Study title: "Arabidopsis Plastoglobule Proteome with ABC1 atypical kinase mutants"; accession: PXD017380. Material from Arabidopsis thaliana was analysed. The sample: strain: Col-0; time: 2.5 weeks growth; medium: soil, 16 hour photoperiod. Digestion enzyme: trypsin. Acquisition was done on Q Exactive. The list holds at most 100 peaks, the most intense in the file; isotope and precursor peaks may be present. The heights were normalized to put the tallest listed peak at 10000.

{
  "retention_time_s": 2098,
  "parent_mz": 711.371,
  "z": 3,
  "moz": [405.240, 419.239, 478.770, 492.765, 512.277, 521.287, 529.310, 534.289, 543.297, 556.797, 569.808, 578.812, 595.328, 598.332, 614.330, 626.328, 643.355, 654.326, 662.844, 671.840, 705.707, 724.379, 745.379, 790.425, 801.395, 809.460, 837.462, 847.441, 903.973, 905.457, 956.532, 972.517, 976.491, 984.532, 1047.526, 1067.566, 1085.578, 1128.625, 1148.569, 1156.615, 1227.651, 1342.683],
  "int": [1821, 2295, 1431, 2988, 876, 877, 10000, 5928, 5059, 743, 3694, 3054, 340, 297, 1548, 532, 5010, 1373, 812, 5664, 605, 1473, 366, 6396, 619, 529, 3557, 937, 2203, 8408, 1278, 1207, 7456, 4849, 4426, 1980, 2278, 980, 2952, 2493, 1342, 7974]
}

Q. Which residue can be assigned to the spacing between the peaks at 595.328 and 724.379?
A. The residue matching the gap of 129.051 is glutamate (E), residue mass 129.043.

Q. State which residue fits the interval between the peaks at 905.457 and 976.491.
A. Gap: 71.034 | Match: alanine (A) | Residue mass: 71.037

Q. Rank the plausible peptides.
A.
* STHLRELFTAADFNPVSAR (almost certain)

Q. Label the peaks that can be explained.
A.
- y5+, 529.310
- y6+, 643.355
- y7+, 790.425
- y8+, 905.457
- y9+, 976.491
- y10+, 1047.526
- y11+, 1148.569
- y15++, 847.441
- y16++, 903.973
- y17++, 972.517
- b5+, 595.328
- b6+, 724.379
- b7+, 837.462
- b7++, 419.239
- b8+, 984.532
- b8++, 492.765
- b9+, 1085.578
- b9++, 543.297
- b10+, 1156.615
- b10++, 578.812
- b11+, 1227.651
- b11++, 614.330
- b12+, 1342.683
- b12++, 671.840
- b13++, 745.379
- y6-NH3+, 626.328
- b9-H2O+, 1067.566
- b9-H2O++, 534.289
- b10-H2O++, 569.808
- b12-H2O++, 662.844
- a8+, 956.532
- a10+, 1128.625

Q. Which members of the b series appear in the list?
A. b5, b6, b7, b8, b9, b10, b11, b12 and b13.

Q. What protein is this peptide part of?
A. RRM domain-containing protein (AXX17_At2g31980, A0A178W0G5), residues 207 to 225; it is shared, with other genes numbering 1.

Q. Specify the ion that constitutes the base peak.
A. At m/z 529.310: y5+, corresponding to the last 5 residues (PVSAR), charge 1+.

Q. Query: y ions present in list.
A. y5, y6, y7, y8, y9, y10, y11, y15, y16 and y17.